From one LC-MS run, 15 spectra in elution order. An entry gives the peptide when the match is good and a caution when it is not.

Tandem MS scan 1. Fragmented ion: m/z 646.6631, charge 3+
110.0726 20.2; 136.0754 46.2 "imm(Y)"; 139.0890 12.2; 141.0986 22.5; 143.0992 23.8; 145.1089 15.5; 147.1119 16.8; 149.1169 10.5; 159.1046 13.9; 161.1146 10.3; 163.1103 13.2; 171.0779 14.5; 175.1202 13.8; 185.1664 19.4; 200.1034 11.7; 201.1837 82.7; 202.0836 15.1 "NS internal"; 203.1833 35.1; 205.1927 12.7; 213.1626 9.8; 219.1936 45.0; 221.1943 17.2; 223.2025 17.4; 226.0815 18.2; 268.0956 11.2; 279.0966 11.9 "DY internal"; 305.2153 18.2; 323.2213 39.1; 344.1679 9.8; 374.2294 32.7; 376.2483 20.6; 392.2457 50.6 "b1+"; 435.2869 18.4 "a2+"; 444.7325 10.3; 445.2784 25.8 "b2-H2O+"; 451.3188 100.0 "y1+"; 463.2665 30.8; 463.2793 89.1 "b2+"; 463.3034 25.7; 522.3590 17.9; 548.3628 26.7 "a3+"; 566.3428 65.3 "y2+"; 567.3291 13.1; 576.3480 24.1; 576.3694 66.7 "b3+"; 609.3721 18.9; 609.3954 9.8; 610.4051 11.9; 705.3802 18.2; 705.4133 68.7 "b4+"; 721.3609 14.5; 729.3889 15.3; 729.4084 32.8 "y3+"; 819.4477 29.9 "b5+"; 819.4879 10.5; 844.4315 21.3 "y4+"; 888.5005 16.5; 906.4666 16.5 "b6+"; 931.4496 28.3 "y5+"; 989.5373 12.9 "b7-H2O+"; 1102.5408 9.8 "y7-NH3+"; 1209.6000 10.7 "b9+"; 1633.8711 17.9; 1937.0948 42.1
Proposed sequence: (itraq8)-SAIENSTSDYDK(itraq8)
Confidence: firm, 99%
Mods: an iTRAQ 8-plex tag on the N-terminus and an iTRAQ 8-plex tag on K12
Elemental formula: C68[13C]14H132N20[15N]2O31
Precursor error: -8.5 ppm
Measured neutral mass: 1936.967 Da

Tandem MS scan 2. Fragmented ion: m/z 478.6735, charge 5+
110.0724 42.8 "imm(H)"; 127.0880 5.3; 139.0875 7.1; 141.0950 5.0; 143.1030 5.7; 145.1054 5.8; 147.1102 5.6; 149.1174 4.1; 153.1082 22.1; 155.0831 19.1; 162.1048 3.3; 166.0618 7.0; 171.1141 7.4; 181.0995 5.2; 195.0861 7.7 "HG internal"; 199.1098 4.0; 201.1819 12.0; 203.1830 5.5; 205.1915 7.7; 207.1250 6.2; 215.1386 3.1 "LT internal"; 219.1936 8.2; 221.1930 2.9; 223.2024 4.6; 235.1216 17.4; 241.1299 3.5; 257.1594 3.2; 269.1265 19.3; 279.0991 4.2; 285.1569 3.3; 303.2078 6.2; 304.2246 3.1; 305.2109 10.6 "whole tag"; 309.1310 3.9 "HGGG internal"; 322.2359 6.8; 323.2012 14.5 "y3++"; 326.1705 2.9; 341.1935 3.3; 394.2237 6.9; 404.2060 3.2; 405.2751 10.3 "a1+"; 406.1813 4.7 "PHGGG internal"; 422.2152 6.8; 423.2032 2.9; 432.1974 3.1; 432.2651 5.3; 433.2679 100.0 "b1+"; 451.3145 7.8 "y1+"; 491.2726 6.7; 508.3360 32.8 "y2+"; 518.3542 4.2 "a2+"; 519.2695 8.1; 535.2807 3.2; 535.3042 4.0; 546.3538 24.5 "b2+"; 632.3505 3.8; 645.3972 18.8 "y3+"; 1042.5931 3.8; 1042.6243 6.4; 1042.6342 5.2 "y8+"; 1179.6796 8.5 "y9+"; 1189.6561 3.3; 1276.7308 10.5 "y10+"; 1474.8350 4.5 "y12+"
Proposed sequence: (itraq8)-QLTPGNPTPHGGGLIHGK(itraq8)
Confidence: firm, 99%
Mods: an iTRAQ 8-plex tag on the N-terminus and an iTRAQ 8-plex tag on K18
Elemental formula: C92[13C]14H173N31[15N]2O29
Precursor error: -7.4 ppm
Measured neutral mass: 2388.331 Da

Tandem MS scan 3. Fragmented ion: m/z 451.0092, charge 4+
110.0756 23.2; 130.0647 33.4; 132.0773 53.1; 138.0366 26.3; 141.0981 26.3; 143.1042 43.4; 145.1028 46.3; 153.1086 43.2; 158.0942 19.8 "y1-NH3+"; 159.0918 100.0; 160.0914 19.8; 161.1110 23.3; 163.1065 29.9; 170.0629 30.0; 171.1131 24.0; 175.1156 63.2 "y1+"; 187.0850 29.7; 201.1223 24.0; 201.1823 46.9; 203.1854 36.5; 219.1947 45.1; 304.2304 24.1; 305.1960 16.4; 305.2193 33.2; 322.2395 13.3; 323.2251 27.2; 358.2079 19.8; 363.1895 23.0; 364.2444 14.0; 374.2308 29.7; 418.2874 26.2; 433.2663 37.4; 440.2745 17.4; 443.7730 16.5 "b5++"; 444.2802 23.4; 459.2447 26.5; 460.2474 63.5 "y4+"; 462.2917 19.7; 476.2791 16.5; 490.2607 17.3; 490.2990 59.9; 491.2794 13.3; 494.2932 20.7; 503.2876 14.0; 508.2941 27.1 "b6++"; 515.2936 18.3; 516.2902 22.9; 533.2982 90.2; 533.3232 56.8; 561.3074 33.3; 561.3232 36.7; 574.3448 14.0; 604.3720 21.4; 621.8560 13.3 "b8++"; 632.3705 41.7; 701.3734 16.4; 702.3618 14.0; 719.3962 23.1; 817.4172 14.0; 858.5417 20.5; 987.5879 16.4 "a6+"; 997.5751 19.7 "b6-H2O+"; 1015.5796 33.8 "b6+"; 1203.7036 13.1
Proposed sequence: (itraq8)-RPQLSEINVPTSR
Confidence: good, 90%
Mods: an iTRAQ 8-plex tag on the N-terminus
Elemental formula: C70[13C]7H133N24[15N]O24
Precursor error: -4.6 ppm
Protein's organism: Arachis hypogaea
Measured neutral mass: 1800.008 Da

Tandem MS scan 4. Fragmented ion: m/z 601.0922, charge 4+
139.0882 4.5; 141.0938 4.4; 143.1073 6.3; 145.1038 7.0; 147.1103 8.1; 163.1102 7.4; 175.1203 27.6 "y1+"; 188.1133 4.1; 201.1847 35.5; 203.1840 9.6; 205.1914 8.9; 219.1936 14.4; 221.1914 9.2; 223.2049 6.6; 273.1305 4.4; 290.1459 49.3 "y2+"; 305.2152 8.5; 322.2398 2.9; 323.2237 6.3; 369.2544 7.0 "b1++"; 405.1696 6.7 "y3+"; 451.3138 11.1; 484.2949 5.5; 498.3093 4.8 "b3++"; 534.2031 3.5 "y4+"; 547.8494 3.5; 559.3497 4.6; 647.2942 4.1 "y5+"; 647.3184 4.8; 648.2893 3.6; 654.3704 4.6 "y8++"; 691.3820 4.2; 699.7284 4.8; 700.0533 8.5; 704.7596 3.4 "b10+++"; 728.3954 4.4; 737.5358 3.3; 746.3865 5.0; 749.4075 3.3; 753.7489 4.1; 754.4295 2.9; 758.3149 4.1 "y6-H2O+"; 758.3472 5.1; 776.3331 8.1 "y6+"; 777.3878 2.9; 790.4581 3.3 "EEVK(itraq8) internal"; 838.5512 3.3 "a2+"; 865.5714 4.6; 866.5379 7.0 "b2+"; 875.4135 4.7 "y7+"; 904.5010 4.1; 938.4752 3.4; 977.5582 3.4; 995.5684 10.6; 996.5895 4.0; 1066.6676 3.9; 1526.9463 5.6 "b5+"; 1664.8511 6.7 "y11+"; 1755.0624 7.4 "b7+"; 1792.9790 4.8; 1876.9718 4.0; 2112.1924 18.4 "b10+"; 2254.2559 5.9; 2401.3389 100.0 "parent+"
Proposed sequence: (itraq8)-K(itraq8)EEVK(itraq8)VEIEDDR
Confidence: firm, 99%
Mods: an iTRAQ 8-plex tag on the N-terminus, an iTRAQ 8-plex tag on K1 and an iTRAQ 8-plex tag on K5
Elemental formula: C83[13C]21H177N26[15N]3O34
Precursor error: -9.6 ppm
Measured neutral mass: 2400.340 Da

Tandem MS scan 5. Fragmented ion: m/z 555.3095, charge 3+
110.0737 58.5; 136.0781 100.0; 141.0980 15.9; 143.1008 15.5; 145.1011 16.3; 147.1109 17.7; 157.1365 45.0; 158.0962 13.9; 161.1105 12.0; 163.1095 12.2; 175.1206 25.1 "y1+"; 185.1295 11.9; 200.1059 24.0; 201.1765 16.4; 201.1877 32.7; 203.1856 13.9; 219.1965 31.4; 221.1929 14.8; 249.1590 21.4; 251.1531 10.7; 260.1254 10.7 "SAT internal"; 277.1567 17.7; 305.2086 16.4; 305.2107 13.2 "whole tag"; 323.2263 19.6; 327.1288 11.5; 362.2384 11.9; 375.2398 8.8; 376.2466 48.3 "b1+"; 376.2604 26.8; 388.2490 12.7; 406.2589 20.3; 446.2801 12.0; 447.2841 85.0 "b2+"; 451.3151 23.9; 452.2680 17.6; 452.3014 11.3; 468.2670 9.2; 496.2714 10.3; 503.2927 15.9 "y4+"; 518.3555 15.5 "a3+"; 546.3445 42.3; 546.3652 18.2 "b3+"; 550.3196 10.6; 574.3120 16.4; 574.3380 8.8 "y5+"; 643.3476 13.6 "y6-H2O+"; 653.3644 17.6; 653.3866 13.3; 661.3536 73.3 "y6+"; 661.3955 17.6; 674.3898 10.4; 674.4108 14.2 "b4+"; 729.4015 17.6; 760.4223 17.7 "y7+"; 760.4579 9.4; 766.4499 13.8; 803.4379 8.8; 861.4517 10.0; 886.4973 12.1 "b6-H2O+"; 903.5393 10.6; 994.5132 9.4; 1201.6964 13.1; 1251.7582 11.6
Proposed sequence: (itraq8)-AAVQETVSATLNR
Confidence: firm, 99%
Mods: an iTRAQ 8-plex tag on the N-terminus
Elemental formula: C63[13C]7H122N21[15N]O24
Precursor error: -8.5 ppm
Measured neutral mass: 1662.907 Da

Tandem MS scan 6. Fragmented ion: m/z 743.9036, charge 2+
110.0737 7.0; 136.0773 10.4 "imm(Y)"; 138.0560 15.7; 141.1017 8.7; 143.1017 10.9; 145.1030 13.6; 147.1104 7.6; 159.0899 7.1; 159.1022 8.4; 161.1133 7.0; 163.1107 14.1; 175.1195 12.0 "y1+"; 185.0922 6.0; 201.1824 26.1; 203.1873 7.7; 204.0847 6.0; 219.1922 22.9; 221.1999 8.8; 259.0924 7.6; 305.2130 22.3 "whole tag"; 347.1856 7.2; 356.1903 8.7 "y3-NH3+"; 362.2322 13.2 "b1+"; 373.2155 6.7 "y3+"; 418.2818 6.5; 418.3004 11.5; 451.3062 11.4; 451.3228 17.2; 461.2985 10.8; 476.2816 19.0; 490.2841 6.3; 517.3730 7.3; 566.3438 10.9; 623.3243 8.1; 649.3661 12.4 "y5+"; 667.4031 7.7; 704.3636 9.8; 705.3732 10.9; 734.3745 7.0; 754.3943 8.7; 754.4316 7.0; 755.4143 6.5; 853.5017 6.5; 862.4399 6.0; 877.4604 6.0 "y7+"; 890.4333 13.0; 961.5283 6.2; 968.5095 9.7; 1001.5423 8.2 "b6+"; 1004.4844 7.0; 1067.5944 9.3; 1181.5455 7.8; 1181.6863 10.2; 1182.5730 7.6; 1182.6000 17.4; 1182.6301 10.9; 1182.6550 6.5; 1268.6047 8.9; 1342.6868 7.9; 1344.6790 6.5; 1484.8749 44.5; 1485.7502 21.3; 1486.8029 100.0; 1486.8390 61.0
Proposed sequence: (itraq8)-GTFVEYIPTR
Confidence: good, 90%
Mods: an iTRAQ 8-plex tag on the N-terminus
Elemental formula: C62[13C]7H107N16[15N]O19
Precursor error: -14.0 ppm
Protein's organism: Arachis hypogaea
Measured neutral mass: 1485.793 Da

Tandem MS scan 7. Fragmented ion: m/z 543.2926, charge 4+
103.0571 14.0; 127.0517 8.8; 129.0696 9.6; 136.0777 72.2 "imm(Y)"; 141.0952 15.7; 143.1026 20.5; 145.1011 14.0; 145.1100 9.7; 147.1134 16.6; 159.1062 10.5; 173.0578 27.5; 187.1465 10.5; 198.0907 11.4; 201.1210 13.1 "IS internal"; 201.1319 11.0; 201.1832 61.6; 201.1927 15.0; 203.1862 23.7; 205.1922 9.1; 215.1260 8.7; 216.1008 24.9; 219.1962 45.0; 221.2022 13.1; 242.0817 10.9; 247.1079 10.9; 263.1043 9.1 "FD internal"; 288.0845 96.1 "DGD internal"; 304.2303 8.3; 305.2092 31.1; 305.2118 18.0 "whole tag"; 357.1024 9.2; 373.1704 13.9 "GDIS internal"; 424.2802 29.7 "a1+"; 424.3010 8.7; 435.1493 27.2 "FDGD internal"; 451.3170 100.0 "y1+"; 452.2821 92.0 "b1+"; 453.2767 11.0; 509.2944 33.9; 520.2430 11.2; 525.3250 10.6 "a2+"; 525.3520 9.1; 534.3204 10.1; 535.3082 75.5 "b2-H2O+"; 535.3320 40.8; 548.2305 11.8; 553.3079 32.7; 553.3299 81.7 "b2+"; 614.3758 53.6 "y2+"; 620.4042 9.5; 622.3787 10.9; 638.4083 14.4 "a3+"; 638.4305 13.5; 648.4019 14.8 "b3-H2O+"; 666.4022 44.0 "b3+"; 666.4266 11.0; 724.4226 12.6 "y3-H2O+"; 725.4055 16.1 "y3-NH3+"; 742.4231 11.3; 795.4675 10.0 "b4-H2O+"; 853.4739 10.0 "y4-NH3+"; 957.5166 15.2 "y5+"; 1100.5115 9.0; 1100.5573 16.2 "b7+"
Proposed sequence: (itraq8)-FTLFDGDISQQYK(itraq8)
Confidence: firm, 99%
Mods: an iTRAQ 8-plex tag on the N-terminus and an iTRAQ 8-plex tag on K13
Elemental formula: C86[13C]14H152N22[15N]2O29
Precursor error: -7.1 ppm
Protein's organism: Arachis hypogaea
Measured neutral mass: 2169.141 Da

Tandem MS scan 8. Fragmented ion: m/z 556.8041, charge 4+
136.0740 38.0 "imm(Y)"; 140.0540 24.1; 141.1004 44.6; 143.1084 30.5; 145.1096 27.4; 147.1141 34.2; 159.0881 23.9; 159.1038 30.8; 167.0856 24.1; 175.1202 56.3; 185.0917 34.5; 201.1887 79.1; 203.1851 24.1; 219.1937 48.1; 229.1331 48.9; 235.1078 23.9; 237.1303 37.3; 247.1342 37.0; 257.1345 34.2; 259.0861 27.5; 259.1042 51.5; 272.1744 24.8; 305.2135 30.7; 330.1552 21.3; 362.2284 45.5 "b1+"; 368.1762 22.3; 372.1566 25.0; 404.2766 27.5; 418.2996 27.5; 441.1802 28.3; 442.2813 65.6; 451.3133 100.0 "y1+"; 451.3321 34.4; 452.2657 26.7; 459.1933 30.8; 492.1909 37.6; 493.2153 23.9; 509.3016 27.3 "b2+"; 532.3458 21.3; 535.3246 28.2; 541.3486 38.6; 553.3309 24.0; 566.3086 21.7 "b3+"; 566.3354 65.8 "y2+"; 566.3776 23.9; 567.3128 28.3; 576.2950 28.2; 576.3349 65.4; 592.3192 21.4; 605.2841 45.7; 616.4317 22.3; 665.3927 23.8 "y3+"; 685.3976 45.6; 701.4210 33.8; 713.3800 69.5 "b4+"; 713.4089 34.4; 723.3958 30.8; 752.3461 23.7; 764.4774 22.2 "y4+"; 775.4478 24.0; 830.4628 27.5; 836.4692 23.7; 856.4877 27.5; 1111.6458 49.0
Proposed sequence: (itraq8)-GFGFITYADPSVVDK(itraq8)
Confidence: good, 90%
Mods: an iTRAQ 8-plex tag on the N-terminus and an iTRAQ 8-plex tag on K15
Elemental formula: C90[13C]14H158N22[15N]2O29
Precursor error: -7.4 ppm
Measured neutral mass: 2223.187 Da

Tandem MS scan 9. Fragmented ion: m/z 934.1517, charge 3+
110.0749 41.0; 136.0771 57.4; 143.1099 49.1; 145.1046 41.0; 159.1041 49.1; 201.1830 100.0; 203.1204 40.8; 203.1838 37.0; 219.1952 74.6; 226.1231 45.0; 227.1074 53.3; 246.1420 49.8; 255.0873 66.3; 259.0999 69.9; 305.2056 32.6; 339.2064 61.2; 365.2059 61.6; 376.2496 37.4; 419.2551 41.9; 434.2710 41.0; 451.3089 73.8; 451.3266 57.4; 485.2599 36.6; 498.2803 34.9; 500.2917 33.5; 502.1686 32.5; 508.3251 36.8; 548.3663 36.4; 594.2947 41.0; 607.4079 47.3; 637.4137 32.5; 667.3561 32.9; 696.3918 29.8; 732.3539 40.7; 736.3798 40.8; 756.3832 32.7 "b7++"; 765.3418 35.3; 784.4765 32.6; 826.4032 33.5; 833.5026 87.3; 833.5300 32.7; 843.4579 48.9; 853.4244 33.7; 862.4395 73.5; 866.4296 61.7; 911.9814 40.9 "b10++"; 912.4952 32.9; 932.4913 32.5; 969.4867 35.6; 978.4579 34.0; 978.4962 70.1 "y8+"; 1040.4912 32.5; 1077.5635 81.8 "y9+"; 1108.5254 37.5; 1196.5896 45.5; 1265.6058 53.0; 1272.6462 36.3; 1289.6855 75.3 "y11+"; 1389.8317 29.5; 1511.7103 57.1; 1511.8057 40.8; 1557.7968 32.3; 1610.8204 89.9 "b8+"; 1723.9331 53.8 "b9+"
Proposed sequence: (itraq8)-EK(itraq8)EEEEEVLVIEGIEFDR
Confidence: tentative, 60%
Other contenders: none of these - tentative, 40%
Measured neutral mass: 2799.433 Da

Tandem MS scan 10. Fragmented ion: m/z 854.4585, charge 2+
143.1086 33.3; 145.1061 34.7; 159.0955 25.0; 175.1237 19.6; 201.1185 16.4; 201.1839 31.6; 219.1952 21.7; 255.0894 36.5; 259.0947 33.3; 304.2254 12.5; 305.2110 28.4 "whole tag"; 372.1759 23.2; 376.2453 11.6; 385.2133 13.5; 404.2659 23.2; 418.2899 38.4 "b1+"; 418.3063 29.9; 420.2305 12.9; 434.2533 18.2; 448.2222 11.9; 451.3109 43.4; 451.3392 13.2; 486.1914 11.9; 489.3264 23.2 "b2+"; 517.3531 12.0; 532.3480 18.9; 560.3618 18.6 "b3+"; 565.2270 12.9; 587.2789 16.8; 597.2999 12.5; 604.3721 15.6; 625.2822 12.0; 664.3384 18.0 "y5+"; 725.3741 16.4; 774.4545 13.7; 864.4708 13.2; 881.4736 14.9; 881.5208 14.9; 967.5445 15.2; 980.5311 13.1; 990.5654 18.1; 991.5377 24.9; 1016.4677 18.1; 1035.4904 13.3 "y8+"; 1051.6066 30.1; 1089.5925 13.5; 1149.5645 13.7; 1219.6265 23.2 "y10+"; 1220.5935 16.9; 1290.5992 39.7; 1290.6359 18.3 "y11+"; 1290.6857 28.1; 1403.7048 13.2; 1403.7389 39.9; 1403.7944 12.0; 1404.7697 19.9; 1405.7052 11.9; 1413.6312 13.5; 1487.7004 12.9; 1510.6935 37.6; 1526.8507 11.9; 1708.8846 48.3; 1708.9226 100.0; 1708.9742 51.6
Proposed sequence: (itraq8)-LAALQNEFENVR
Confidence: good, 90%
Mods: an iTRAQ 8-plex tag on the N-terminus
Elemental formula: C68[13C]7H122N21[15N]O23
Precursor error: -13.7 ppm
Measured neutral mass: 1706.902 Da

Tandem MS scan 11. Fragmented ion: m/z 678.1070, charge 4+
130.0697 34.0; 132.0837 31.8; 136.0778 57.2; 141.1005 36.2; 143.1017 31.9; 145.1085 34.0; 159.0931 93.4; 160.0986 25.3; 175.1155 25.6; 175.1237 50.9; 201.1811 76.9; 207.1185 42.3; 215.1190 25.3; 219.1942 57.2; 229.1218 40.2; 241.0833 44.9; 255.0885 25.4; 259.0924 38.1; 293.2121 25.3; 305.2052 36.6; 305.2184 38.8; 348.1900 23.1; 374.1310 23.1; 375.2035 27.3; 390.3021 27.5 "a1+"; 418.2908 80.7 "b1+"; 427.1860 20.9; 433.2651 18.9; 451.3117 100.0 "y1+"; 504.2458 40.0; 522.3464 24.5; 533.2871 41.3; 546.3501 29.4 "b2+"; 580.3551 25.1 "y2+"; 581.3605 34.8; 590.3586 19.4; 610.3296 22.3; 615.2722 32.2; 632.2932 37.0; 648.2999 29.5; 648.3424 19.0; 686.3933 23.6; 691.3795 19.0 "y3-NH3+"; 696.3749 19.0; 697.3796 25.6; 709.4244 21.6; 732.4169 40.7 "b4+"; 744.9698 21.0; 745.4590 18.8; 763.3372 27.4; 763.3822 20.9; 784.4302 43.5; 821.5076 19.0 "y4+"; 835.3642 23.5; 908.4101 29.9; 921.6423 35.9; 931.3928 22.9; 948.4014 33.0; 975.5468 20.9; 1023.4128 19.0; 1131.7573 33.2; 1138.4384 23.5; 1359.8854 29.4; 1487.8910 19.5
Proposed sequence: (itraq8)-IQEGLELEEEDVEALQEK(itraq8)
Confidence: good, 90%
Mods: an iTRAQ 8-plex tag on the N-terminus and an iTRAQ 8-plex tag on K18
Elemental formula: C103[13C]14H193N27[15N]2O43
Precursor error: -8.4 ppm
Protein's organism: Arachis hypogaea
Measured neutral mass: 2708.399 Da

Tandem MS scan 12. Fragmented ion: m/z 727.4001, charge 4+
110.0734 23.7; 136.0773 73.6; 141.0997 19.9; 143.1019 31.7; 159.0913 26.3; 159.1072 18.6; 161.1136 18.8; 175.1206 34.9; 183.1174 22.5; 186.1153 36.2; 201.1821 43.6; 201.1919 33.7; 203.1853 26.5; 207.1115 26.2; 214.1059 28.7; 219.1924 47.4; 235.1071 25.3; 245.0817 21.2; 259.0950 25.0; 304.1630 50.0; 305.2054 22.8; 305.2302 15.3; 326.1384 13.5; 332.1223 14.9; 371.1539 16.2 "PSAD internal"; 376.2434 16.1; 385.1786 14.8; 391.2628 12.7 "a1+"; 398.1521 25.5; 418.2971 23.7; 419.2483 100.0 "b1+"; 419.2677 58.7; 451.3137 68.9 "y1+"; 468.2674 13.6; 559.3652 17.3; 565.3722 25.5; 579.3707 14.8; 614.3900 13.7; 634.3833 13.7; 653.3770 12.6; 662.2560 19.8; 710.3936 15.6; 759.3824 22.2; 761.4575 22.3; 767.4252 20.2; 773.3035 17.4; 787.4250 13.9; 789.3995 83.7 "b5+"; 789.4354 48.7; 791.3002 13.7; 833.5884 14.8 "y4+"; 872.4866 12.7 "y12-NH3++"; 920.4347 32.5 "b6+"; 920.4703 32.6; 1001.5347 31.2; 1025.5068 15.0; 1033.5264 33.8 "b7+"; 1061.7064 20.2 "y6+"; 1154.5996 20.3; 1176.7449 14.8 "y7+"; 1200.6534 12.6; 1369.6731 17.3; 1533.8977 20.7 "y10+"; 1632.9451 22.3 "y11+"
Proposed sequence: (itraq8)-NPSADMLLQVDELDLDLIRK(itraq8)
Confidence: firm, 99%
Mods: an iTRAQ 8-plex tag on the N-terminus and an iTRAQ 8-plex tag on K20
Elemental formula: C113[13C]14H216N32[15N]2O40S
Precursor error: -11.4 ppm
Measured neutral mass: 2905.571 Da

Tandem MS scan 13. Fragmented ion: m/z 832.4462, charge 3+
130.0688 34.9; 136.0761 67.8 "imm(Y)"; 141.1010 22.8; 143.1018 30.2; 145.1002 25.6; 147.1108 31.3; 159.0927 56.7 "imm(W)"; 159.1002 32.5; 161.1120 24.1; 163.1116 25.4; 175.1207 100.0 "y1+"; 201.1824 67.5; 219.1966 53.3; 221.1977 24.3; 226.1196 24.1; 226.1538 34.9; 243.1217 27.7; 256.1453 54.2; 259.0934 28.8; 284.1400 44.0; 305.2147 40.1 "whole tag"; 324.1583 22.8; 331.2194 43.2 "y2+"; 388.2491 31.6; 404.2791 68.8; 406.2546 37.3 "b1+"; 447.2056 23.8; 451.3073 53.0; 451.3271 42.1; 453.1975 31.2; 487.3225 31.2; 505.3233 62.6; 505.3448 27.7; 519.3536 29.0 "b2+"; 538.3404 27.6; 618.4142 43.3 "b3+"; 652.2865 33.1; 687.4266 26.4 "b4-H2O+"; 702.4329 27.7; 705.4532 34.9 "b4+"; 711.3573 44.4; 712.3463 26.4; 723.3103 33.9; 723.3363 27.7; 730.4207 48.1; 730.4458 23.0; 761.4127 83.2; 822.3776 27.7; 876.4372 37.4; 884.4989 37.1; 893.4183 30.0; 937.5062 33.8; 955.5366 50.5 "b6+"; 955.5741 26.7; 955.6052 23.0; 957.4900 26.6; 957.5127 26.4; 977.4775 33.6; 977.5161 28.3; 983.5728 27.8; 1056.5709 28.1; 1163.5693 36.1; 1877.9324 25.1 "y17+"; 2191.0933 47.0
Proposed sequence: (itraq8)-TLVSYSPWIASVAAAIDDRR
Confidence: good, 90%
Mods: an iTRAQ 8-plex tag on the N-terminus
Elemental formula: C105[13C]7H179N30[15N]O33
Precursor error: -12.8 ppm
Measured neutral mass: 2494.317 Da

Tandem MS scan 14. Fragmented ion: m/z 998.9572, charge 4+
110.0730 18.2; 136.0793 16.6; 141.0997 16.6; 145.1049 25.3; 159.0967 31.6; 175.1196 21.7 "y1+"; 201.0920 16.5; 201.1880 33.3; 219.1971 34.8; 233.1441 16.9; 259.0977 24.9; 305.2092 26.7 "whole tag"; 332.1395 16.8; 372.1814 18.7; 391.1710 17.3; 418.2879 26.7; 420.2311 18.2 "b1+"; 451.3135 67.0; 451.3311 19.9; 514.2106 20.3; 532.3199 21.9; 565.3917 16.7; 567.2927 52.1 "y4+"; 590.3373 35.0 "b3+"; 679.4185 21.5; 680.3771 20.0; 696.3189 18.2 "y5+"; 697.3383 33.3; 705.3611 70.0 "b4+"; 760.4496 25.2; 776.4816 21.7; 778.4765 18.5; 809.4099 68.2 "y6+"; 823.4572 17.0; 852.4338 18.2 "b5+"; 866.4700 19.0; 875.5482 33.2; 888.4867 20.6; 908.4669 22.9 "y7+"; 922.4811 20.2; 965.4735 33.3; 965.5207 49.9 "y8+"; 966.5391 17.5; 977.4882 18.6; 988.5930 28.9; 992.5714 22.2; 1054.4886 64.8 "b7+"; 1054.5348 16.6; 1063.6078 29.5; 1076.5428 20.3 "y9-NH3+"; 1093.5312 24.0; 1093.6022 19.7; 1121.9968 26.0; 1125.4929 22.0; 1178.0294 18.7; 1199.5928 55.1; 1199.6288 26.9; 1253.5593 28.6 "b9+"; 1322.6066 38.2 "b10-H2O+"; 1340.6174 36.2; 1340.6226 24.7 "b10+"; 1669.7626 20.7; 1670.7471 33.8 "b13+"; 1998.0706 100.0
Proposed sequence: (itraq8)-DGIDFSDAQSMQAIQEWDLAENMQGVLEYQTR
Confidence: good, 90%
Mods: an iTRAQ 8-plex tag on the N-terminus
Elemental formula: C164[13C]7H262N45[15N]O60S2
Precursor error: -12.9 ppm
Measured neutral mass: 3991.800 Da

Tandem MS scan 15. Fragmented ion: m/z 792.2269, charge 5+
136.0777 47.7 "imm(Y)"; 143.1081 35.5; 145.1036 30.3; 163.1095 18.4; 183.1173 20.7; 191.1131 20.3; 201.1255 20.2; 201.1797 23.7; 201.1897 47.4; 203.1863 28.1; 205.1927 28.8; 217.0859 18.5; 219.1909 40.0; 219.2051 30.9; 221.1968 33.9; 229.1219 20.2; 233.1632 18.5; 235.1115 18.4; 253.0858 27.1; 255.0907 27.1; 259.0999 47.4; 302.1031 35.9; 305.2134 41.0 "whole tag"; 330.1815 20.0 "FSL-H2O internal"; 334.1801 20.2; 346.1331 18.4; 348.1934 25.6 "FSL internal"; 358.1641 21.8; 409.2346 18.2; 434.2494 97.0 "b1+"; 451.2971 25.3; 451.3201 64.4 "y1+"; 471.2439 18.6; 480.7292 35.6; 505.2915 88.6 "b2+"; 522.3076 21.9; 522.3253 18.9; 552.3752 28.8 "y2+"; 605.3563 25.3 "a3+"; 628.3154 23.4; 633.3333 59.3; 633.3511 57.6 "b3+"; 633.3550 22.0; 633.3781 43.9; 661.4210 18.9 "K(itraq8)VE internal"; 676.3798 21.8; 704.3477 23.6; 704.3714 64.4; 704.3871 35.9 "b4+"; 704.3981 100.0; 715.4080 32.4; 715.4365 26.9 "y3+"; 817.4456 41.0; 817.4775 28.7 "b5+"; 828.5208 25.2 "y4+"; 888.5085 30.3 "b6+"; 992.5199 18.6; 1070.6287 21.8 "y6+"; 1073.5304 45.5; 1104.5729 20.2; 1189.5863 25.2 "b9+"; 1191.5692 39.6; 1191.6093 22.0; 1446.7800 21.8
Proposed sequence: (itraq8)-EAQAIADDAFSLFISEEVDK(itraq8)VELLYTK(itraq8)
Confidence: good, 90%
Mods: an iTRAQ 8-plex tag on the N-terminus, an iTRAQ 8-plex tag on K20 and an iTRAQ 8-plex tag on K27
Elemental formula: C159[13C]21H286N39[15N]3O56
Precursor error: -11.5 ppm
Measured neutral mass: 3956.098 Da

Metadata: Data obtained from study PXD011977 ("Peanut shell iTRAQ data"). The sample under study is from Arachis hypogaea. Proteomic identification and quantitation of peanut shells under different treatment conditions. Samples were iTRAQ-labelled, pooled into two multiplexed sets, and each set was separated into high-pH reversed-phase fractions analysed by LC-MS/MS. Sample conditions: run type: fraction series; material: shell; extract: high-pH reversed-phase peptide fraction; itraq channels: mixed treatment conditions. Proteolysis: trypsin. Instrument = TripleTOF 5600.